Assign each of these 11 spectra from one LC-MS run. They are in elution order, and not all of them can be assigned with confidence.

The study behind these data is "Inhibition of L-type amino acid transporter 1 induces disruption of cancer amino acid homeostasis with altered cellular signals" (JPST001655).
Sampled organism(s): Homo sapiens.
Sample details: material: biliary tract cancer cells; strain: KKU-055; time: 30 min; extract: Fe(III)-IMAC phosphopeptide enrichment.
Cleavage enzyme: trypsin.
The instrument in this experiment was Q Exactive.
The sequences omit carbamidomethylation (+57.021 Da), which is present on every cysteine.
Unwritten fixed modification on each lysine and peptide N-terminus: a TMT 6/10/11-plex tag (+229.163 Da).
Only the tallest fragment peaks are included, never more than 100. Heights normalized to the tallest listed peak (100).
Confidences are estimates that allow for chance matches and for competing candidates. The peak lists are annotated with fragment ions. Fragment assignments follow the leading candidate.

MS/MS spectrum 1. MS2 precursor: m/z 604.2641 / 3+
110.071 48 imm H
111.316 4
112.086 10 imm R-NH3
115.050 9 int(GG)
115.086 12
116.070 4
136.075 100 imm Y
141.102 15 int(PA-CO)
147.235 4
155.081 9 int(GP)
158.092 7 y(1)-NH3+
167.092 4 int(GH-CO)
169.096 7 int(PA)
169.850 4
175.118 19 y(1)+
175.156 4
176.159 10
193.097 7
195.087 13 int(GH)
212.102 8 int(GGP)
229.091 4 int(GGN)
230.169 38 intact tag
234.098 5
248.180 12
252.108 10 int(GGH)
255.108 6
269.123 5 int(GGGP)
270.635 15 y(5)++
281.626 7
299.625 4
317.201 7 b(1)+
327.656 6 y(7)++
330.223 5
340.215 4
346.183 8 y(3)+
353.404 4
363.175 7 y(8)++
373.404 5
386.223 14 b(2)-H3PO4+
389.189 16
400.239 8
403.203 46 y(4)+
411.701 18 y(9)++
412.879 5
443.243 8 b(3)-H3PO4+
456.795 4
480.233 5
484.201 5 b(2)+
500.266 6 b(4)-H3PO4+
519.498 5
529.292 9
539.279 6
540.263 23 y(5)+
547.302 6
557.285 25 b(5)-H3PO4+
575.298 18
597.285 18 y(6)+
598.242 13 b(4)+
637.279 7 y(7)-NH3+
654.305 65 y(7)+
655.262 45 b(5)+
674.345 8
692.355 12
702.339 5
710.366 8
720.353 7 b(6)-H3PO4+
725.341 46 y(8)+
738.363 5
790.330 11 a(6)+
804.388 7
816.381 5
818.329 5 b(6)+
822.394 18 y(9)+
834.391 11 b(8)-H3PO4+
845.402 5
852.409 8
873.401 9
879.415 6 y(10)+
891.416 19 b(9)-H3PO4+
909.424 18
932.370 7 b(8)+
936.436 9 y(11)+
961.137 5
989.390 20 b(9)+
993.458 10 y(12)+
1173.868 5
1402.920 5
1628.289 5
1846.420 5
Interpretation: SS(+79.97)GGGYGGGPAGGHGGNR [high]; S(+79.97)SGGGYGGGPAGGHGGNR [very low]
Localization is not certain.
Calculated monoisotopic mass: 1809.7747 Da | Bond coverage: 15 of 17 | Taxon: Homo sapiens | Order not fixed by the main ion series: G16-N17

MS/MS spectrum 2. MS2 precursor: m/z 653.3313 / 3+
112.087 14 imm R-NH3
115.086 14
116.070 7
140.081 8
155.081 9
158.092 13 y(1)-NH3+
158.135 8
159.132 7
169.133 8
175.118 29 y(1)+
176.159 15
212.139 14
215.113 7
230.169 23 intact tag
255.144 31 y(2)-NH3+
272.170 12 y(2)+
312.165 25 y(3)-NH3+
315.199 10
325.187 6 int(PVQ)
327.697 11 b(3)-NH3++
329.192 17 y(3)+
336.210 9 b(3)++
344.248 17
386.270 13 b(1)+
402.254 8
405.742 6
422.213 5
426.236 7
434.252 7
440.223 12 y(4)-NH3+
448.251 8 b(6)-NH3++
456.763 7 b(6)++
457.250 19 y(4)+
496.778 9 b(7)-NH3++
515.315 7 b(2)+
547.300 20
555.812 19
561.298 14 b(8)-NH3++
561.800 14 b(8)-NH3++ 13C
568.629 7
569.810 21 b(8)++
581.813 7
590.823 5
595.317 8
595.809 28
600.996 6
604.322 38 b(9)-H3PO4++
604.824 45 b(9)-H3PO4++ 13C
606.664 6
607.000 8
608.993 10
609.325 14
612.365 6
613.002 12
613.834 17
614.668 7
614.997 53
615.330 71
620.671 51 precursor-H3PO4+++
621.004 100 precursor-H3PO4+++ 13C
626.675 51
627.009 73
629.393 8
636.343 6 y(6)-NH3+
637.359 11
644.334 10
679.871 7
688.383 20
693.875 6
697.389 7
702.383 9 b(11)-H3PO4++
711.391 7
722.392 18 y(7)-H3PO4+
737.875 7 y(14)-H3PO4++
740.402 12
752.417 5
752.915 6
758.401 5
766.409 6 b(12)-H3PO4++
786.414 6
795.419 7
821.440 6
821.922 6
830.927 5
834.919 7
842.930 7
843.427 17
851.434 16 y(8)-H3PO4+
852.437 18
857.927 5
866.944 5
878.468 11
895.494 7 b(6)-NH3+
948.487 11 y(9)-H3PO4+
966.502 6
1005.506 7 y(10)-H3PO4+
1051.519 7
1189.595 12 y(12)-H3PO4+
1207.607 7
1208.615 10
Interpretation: RERPSGPES(+79.97)PVQGPR [very high]
Calculated monoisotopic mass: 1956.9734 Da | Bond coverage: 9 of 14 | Taxon: Homo sapiens | Order not fixed by the main ion series: P4-G6, P7-E8, S9-V11

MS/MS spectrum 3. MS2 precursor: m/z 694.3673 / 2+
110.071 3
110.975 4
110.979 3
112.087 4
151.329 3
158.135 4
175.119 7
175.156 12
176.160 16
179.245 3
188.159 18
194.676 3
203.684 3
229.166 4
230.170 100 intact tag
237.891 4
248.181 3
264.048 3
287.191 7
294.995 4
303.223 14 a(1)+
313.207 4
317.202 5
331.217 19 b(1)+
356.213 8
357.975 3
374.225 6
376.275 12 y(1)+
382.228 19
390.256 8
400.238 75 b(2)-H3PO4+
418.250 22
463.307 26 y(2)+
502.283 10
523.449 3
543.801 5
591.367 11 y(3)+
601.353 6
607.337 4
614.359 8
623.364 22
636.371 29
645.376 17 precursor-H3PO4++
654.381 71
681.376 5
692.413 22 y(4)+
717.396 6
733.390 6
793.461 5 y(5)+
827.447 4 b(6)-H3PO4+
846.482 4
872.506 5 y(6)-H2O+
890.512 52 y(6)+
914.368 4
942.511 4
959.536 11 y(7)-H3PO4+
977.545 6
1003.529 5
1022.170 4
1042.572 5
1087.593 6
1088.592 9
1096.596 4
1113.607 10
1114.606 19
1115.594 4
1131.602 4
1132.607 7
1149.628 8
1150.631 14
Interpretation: TS(+79.97)PTTQSK [high]
Calculated monoisotopic mass: 1386.7162 Da | Bond coverage: 7 of 7 | Taxon: Homo sapiens | Order not fixed by the main ion series: none

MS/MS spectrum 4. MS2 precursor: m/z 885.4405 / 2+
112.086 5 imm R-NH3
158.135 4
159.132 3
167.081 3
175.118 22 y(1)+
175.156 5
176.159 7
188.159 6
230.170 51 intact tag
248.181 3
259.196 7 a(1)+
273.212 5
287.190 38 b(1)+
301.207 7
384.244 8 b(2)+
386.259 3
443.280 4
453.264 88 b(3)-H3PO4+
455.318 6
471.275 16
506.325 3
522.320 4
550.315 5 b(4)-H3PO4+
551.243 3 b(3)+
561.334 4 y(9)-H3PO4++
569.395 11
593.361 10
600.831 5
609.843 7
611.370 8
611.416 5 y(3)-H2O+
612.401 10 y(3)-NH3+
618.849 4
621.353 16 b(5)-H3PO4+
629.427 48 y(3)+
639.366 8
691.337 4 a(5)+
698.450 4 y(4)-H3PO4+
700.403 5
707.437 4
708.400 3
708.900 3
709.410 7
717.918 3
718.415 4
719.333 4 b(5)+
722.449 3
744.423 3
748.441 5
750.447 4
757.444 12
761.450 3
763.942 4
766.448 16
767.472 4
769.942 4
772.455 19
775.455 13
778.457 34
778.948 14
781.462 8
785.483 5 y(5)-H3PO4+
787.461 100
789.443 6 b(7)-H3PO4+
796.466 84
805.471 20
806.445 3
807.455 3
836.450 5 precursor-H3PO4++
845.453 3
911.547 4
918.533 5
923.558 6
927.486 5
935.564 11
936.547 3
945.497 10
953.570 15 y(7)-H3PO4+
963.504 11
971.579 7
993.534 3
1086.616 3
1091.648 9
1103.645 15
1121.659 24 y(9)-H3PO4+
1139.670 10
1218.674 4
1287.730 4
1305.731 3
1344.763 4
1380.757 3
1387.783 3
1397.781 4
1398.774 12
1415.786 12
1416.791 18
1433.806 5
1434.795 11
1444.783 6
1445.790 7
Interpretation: GPS(+79.97)PAPASS(+79.97)PKR [very high]
Calculated monoisotopic mass: 1768.8680 Da | Bond coverage: 6 of 11 | Taxon: Homo sapiens | Order not fixed by the main ion series: P4-A5, P6-S9, P10-K11

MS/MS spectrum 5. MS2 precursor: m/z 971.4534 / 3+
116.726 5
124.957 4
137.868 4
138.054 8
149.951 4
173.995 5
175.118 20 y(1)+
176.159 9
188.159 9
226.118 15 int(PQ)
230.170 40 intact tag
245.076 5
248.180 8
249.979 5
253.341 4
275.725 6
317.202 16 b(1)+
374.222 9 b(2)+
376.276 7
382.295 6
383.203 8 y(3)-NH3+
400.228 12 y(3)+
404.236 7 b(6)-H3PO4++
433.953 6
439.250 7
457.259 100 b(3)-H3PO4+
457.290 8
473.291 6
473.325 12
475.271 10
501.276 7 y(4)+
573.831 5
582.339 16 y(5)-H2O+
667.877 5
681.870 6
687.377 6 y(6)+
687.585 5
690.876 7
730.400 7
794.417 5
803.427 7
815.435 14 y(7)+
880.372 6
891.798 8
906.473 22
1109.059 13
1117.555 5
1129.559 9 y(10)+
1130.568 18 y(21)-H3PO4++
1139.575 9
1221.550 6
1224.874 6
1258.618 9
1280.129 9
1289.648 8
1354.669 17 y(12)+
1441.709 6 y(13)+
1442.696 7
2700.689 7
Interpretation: SGT(+79.97)PPRQGS(+79.97)ITSPQANEQSVTPQR [low]; SGT(+79.97)PPRQGSITS(+79.97)PQANEQSVTPQR [very low]; SGT(+79.97)PPRQGSIT(+79.97)SPQANEQSVTPQR [very low]
Localization is not certain.
Taxon: Homo sapiens

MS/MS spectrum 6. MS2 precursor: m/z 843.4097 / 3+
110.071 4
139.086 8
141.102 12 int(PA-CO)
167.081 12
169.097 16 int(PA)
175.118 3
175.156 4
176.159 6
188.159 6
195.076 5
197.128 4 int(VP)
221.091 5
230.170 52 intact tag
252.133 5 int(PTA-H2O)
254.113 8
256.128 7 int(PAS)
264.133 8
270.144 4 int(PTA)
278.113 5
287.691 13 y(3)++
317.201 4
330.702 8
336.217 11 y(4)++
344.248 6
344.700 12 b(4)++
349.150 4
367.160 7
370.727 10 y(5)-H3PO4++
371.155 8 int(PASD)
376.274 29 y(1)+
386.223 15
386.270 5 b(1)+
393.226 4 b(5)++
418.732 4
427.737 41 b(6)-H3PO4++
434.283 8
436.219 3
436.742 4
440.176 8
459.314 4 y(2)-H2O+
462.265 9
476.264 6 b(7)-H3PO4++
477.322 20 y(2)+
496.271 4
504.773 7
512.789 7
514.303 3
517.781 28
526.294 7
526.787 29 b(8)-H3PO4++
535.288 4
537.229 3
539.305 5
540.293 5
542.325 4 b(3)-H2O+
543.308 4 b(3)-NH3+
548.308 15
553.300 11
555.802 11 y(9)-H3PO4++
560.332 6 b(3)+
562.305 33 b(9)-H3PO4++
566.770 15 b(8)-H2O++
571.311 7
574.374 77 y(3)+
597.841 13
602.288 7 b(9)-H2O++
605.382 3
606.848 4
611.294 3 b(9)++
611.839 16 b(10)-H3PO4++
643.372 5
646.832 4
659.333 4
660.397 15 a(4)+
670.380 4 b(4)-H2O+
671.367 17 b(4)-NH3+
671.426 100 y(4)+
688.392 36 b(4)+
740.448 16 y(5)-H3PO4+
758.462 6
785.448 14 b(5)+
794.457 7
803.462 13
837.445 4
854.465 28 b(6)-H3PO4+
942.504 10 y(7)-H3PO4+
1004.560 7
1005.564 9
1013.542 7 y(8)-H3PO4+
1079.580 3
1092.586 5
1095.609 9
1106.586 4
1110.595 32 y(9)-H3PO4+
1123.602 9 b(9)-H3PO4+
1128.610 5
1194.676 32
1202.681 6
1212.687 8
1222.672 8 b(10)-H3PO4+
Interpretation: RSSQPS(+79.97)PTAVPASDS(+79.97)PPTK [high]; RSSQPS(+79.97)PTAVPAS(+79.97)DSPPTK [very low]
Localization is not certain.
Calculated monoisotopic mass: 2527.2126 Da | Bond coverage: 9 of 18 | Taxon: Homo sapiens | Order not fixed by the main ion series: S6-A9, V10-S15

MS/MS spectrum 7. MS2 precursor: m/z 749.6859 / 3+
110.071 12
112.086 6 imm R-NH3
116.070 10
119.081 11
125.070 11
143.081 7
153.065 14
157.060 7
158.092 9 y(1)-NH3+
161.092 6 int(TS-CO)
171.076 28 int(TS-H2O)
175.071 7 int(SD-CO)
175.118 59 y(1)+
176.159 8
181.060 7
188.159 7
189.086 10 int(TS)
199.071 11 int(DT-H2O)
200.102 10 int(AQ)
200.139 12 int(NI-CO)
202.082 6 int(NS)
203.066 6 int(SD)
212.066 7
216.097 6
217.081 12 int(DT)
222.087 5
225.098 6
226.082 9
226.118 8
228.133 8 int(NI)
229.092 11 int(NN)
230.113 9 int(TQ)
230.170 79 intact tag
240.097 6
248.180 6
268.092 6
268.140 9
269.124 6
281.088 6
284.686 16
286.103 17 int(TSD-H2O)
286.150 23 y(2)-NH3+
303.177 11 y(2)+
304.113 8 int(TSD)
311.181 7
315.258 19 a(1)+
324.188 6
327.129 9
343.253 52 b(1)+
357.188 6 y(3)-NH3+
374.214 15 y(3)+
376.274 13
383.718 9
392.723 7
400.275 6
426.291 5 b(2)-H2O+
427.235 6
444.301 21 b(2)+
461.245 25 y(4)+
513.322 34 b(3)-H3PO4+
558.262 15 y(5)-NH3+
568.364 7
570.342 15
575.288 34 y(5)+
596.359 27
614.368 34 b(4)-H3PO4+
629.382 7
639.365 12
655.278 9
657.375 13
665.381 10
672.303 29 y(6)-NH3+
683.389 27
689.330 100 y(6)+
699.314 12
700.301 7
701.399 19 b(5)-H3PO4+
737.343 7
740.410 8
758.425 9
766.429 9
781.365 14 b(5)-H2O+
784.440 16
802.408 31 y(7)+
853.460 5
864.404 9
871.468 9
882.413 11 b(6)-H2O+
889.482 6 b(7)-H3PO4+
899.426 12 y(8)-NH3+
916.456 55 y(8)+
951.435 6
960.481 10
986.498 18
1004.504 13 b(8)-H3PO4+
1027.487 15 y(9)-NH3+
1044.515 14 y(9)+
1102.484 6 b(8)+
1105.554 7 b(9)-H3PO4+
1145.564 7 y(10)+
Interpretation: LTS(+79.97)TSTSDTQNINNSAQR [moderate]; LTST(+79.97)STSDTQNINNSAQR [very low]; LTSTS(+79.97)TSDTQNINNSAQR [very low]
Localization is not certain.
Taxon: Homo sapiens

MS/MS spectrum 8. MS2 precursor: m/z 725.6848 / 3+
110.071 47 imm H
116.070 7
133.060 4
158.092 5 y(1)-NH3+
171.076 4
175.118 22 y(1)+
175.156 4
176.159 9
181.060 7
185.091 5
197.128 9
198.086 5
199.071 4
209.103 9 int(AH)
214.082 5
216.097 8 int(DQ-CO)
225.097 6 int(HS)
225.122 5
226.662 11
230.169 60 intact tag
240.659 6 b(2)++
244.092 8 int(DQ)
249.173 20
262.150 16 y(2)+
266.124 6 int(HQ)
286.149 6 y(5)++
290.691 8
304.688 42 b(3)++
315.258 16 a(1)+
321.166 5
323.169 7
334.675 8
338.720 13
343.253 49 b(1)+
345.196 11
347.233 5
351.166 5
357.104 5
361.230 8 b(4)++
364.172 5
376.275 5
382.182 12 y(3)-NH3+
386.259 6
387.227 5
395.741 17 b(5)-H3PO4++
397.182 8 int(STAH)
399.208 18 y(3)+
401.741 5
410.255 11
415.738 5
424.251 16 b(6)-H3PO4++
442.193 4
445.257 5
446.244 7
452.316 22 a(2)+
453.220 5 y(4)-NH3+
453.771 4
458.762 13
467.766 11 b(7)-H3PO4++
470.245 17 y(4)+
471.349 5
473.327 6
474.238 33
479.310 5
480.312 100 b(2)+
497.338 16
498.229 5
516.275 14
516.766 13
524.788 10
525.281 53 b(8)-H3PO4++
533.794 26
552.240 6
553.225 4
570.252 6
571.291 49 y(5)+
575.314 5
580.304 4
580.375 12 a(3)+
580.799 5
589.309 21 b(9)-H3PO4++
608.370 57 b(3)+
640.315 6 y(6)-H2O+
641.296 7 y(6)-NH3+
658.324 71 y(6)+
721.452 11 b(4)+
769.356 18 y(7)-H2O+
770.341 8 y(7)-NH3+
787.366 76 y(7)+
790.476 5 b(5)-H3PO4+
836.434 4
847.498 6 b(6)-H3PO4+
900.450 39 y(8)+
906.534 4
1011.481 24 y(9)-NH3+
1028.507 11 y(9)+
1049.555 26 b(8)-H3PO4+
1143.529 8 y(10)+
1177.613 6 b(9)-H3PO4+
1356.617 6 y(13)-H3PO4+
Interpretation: LHQLS(+79.97)GSDQLESTAHSR [very high]
Calculated monoisotopic mass: 2174.0320 Da | Bond coverage: 14 of 16 | Taxon: Homo sapiens | Order not fixed by the main ion series: S5-S7

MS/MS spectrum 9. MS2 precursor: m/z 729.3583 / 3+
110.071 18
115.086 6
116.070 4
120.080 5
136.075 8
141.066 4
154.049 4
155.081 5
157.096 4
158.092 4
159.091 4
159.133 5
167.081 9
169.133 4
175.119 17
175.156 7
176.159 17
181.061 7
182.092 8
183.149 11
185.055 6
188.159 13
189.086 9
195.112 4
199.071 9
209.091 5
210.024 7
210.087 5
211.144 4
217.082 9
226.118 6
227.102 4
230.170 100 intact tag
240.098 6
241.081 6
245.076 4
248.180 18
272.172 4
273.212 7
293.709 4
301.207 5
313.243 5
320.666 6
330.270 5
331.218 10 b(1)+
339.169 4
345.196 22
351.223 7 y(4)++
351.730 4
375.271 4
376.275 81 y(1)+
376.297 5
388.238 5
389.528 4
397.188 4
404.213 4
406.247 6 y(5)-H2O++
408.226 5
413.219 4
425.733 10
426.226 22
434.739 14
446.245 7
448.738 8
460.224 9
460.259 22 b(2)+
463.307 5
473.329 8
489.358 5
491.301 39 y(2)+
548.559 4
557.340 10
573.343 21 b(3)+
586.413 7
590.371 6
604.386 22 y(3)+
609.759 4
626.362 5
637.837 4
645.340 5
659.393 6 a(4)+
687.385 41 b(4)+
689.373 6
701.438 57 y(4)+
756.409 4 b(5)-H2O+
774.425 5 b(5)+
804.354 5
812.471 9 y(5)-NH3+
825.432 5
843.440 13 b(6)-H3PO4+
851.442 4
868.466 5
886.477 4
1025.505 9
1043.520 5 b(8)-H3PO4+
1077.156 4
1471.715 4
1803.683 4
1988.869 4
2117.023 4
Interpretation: TELNSS(+79.97)AESEQPLDK [high]; TELNSSAES(+79.97)EQPLDK [very low]; TELNS(+79.97)SAESEQPLDK [very low]
Localization is not certain.
Calculated monoisotopic mass: 2185.0557 Da | Bond coverage: 9 of 14 | Taxon: Homo sapiens | Order not fixed by the main ion series: S6-Q11

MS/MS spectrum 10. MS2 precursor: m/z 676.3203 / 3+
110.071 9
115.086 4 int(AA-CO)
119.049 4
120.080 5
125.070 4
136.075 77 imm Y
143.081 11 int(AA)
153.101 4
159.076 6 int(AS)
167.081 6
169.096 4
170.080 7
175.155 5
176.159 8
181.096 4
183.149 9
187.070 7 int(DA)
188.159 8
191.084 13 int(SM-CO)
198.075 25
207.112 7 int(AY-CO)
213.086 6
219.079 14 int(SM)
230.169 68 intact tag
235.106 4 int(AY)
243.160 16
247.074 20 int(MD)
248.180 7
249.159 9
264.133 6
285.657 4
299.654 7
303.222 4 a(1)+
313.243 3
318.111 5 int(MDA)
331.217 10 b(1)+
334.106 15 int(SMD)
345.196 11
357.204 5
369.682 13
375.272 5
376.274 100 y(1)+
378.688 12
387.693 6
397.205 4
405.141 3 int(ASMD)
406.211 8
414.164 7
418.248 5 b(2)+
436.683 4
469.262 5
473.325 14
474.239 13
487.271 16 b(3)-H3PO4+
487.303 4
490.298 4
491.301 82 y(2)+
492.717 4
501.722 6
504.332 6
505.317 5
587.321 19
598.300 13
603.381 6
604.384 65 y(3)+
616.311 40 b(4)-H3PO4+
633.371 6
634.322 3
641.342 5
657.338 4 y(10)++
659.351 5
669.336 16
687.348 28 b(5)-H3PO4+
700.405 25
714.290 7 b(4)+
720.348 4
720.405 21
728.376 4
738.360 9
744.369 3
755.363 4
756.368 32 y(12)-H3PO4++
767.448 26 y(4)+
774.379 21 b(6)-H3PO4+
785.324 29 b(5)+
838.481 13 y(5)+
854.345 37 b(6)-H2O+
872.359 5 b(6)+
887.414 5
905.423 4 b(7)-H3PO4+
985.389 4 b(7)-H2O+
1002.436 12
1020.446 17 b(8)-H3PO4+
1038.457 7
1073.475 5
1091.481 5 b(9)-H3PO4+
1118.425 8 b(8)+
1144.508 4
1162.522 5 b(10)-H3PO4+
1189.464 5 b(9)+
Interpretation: TSS(+79.97)EASMDAAYLDK [high]
Calculated monoisotopic mass: 2025.9372 Da | Bond coverage: 11 of 13 | Taxon: Homo sapiens | Order not fixed by the main ion series: S3-E4, M7-D8

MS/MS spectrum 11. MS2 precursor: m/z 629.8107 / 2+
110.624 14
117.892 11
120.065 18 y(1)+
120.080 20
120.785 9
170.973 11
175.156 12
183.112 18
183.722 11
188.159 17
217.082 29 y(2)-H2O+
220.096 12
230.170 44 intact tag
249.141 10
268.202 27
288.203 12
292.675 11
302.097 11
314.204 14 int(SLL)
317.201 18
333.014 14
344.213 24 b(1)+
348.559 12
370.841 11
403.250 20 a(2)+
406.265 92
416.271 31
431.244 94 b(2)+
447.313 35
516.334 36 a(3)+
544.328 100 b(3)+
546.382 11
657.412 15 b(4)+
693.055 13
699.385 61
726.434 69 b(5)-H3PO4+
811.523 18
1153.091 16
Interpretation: NSLLS(+79.97)LSDT [moderate]; NSLLSLS(+79.97)DT [very low]
Localization is not certain.
Taxon: Homo sapiens